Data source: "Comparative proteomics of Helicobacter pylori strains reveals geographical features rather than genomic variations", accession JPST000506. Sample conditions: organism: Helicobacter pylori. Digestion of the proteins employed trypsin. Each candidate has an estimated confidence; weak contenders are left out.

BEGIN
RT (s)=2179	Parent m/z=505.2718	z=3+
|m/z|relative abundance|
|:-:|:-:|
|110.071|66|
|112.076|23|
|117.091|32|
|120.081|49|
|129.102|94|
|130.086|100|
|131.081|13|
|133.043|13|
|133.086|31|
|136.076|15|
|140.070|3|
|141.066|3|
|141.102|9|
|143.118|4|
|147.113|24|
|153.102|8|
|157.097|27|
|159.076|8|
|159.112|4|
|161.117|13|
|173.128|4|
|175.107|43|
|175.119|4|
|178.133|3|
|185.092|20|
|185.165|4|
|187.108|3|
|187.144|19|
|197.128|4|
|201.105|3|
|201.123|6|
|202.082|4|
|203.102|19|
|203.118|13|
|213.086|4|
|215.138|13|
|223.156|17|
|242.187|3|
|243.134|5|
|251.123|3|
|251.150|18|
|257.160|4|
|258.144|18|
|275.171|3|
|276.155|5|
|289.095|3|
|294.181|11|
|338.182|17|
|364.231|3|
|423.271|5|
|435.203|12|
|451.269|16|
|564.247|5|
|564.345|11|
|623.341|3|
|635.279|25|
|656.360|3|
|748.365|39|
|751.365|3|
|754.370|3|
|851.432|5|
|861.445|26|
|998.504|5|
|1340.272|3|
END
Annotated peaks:
mz,ion
147.113,y1 +K
275.171,y2 +Q
435.203,y3 +C(+57.02)
564.247,y4 +E
635.279,y5 +A
748.365,y6 +I
861.445,y7 +I
998.504,y8 +H
656.360,y11++ +LSL
203.102,b2 +TT
129.102,y1-H2O
130.086,y1-NH3
257.160,y2-H2O
258.144,y2-NH3
185.092,b2-H2O
175.107,a2
173.128,int. LS-CO
187.144,int. TL-CO
197.128,int. TL-H2O
201.123,int. LS
215.138,int. TL
223.156,int. LH-CO
251.150,int. LH
289.095,int. C(+57.02)Q
338.182,int. SLH
364.231,int. LHI
451.269,int. LSLH
110.071,H immonium
133.043,C(cam) immonium
ID: TTLSLHIIAEC(+57.02)QK, near certain, 99%
Calculated monoisotopic mass: 1512.7970 Da
Matched intensity: 65%
Backbone bonds with an ion: 9 of 12
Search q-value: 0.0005
From protein: Protein RecA (recA, P42445)
Precursor neutral mass: 1512.794 Da